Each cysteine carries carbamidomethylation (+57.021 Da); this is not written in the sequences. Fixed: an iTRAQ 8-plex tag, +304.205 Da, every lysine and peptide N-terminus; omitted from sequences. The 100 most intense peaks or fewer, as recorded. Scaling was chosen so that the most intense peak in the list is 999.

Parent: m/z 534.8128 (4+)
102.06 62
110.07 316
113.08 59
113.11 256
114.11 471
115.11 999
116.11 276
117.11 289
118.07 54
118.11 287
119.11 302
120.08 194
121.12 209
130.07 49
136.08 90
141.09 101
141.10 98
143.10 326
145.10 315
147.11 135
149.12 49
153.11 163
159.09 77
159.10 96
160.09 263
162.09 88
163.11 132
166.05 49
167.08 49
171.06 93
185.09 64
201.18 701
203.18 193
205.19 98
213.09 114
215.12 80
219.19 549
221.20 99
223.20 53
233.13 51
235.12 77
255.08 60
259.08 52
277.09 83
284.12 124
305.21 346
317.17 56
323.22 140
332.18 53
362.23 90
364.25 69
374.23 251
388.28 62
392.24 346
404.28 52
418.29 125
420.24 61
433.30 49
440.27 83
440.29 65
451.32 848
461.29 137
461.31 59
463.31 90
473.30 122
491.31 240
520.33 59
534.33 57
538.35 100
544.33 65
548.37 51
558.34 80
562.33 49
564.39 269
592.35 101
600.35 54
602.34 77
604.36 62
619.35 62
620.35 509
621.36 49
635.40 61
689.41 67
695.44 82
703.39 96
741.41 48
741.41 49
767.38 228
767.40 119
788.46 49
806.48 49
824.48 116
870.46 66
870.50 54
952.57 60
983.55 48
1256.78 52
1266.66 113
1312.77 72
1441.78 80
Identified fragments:
  451.32 y1 +K
  564.39 y2 +I
  695.44 y3 +M
  824.48 y4 +E
  1256.78 y5 +K
  392.24 b1 +S
  491.31 b2 +V
  620.35 b3 +E
  767.40 b4 +M(ox)
  1312.77 b6 +LK
  806.48 y4-H2O
  473.30 b2-H2O
  602.34 b3-H2O
  703.39 b4-CH4SO
  364.25 a1
  463.31 a2
  592.35 a3
  102.06 imm. E
  305.21 whole tag
  113.11 reporter
  114.11 reporter
  115.11 reporter
  116.11 reporter
  117.11 reporter
  118.11 reporter
  119.11 reporter
  121.12 reporter
  621.36 b3 isotope
Proposed sequence: SVEM(ox)LKEMIK
ID confidence: 90%
Alternatives: none found
Mods: oxidation on M4 | Mass error: -11.3 ppm | Explained intensity: 46% | Bond coverage: 9 of 9 | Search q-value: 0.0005 | Species: Mus musculus | Measured neutral mass: 2135.222 Da | Residues whose order the peaks leave open: none

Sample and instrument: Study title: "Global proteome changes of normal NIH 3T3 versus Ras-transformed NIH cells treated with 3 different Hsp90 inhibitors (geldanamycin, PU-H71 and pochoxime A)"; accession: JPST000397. The sample was taken from Mus musculus. Experimental condition: material: cultured fibroblast cells; time: 24 h treatment; medium: DMEM with 10% fetal bovine serum; mixed in run: normal NIH-3T3 and Ras-transformed NIH-3T3 cells treated with vehicle (DMSO), geldanamycin, PU-H71 or pochoxime A. The digestion used trypsin. Measured on TripleTOF 5600.